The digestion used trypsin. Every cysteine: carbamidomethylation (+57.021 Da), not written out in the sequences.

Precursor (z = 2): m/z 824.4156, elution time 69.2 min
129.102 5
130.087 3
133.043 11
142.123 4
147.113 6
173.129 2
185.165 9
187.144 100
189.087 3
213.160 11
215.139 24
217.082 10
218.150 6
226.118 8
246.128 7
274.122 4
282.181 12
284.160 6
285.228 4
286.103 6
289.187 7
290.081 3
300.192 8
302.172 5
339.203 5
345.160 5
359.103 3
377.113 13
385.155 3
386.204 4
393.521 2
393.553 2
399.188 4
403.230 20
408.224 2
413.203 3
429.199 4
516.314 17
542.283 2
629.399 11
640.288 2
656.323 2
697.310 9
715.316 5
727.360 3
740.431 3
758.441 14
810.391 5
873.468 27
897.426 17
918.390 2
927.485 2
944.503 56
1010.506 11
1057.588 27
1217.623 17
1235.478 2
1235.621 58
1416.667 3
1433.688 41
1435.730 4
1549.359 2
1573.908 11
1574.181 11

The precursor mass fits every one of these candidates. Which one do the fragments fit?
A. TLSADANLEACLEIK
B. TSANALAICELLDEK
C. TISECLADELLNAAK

Candidate C. b and y ion matches: 4 for A, 2 for B and 14 for C.

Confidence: confident
Ion assignments: 187.14 a2, 944.50 y9, 1433.69 y13, 873.47 y8, 1057.59 y10, 215.14 b2, 403.23 y4, 1217.62 y11, 516.31 y5, 758.44 y7, 377.11 int SEC, 629.40 y6, 133.04 C(cam) immonium, 217.08 int SE, 289.19 y3, 246.13 int CL-CO, 218.15 y2, 147.11 y1, 284.16 b3-H2O, 302.17 b3, 129.10 y1-H2O, 345.16 int CLA, 429.20 int LADE, 274.12 int CL, 386.20 y4-NH3, 130.09 y1-NH3, 740.43 y7-H2O, 189.09 int SE-CO, 290.08 int EC, 359.10 int SEC-H2O, 413.20 b4-H2O, 1416.67 y13-NH3, 927.49 y9-NH3
Apparently also in the isolation window: LVSLPQLSLGFGCTR, charge 2, m/z 824.45; its peaks: 213.16 b2, 300.19 b3, 640.29 y5, 697.31 y6, 810.39 y7, 897.43 y8, 1010.51 y9, 1235.62 y11, 1435.73 y13